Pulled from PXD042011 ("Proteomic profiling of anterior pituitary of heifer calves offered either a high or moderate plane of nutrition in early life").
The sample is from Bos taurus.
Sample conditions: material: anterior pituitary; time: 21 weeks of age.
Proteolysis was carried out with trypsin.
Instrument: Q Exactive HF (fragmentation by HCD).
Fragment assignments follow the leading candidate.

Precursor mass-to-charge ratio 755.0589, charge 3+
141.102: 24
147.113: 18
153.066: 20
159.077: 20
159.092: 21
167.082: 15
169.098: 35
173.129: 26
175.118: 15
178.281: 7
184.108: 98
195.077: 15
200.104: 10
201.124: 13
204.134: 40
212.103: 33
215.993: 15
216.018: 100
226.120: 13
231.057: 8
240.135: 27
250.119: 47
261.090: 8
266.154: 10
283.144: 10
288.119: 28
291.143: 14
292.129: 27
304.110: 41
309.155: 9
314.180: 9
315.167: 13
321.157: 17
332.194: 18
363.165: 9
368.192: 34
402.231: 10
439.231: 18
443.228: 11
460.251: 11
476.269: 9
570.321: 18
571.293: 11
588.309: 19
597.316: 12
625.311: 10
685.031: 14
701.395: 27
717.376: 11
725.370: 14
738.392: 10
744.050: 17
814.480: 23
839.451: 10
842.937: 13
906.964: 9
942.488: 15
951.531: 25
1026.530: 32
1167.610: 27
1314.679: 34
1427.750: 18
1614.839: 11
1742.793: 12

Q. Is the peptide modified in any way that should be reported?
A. No modification to report.

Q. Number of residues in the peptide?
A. 20 residues.

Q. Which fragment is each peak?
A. 147.113 [y1 +K], 204.134 [y2 +G], 332.194 [y3 +Q], 460.251 [y4 +Q], 588.309 [y5 +Q], 701.395 [y6 +I], 814.480 [y7 +L], 951.531 [y8 +H], 476.269 [y8++], 1167.610 [y10 +TD], 1314.679 [y11 +F], 1427.750 [y12 +L], 842.937 [y14++ +AW], 906.964 [y15++ +Q], 942.488 [y16++ +A], 1026.530 [y18++ +PA], 212.103 [b2 +NP], 309.155 [b3 +P], 314.180 [y3-H2O], 315.167 [y3-NH3], 443.228 [y4-NH3], 571.293 [y5-NH3], 195.077 [b2-NH3], 291.143 [b3-H2O], 292.129 [b3-NH3], 363.165 [b4-NH3], 184.108 [a2], 141.102 [int PA-CO], 169.098 [int PA], 200.104 [int AQ], 240.135 [int PAA], 368.192 [int PAAQ], 439.231 [int PAAQA], 625.311 [int PAAQAW], 159.092 [immonium W]

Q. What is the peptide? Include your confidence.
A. NPPAAQAWLFTDHLIQQQGK 0.99

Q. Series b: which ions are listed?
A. b2 and b3.

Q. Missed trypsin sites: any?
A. Missed cleavages: none.

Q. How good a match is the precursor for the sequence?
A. The m/z calculates to 755.0588, so the error is +0.1 ppm.